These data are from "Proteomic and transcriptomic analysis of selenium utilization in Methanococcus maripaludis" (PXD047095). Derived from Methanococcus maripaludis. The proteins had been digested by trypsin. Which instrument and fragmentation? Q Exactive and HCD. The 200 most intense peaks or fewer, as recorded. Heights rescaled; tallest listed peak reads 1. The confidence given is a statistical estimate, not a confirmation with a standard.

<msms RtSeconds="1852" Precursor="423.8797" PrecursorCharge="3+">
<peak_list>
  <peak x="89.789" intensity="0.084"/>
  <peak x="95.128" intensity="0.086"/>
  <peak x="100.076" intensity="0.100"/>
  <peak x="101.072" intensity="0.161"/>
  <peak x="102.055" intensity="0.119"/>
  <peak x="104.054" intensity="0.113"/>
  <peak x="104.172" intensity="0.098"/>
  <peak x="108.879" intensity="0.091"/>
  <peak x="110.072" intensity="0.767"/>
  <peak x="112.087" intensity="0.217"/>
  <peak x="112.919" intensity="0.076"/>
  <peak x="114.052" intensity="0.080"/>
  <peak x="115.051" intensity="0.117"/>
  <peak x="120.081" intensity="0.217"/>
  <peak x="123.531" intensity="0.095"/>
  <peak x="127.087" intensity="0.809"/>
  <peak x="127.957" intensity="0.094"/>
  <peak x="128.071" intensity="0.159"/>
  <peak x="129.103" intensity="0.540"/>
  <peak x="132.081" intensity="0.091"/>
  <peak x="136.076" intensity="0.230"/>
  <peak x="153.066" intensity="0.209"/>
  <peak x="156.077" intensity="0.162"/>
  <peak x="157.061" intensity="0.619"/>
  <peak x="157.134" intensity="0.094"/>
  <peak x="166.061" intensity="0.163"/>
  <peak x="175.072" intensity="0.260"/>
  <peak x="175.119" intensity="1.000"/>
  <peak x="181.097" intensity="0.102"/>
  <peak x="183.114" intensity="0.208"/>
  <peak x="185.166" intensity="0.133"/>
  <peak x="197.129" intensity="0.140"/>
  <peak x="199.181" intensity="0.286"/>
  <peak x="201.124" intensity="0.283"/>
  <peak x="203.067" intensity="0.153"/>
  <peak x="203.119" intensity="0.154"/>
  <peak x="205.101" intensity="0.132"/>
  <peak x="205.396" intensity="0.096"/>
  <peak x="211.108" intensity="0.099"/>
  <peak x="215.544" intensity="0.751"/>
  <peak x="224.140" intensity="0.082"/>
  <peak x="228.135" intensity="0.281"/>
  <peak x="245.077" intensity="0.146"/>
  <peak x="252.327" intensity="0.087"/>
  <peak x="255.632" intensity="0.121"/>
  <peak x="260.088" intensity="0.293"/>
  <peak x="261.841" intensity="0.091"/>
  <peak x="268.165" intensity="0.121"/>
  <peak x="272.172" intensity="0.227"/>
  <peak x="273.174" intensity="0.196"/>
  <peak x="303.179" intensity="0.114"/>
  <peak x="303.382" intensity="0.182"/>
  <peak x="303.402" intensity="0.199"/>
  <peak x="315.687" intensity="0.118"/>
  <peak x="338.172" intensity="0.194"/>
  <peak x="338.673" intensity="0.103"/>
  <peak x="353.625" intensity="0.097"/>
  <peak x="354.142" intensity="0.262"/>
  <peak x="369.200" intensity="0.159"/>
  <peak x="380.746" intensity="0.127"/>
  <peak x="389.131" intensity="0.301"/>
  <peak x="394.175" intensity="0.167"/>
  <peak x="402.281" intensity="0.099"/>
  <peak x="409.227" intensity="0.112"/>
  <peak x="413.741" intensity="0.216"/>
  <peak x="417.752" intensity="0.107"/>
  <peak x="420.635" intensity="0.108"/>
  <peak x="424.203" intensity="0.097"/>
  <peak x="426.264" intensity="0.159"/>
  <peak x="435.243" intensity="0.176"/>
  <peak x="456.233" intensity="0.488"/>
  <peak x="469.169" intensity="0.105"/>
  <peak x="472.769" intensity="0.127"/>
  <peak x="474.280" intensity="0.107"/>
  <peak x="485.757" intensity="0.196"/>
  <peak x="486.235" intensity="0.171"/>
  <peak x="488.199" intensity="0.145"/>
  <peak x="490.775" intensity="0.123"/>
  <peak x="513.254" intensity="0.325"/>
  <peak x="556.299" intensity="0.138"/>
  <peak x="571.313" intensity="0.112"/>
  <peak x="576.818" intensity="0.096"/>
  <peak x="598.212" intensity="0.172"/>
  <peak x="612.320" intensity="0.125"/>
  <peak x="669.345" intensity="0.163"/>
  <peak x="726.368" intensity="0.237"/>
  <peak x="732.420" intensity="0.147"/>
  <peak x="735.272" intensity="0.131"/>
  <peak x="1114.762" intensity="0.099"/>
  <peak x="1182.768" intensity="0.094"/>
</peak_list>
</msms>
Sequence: [+57.0215]-SDEVLNVSGHR
Confidence in the match: 0.30
Could also be: SDE[+57.0215]VLNVSGHR, 0.25; SD[+57.0215]EVLNVSGHR, 0.15
Fragment annotation for the leading candidate: [(175.119, "y1 +R"), (369.200, "y3 +GH"), (456.233, "y4 +S"), (669.345, "y6 +NV"), (260.088, "b2 +[+57.0215]-SD"), (389.131, "b3 +E"), (488.199, "b4 +V"), (102.055, "E immonium"), (110.072, "H immonium"), (112.087, "R-NH3 immonium")]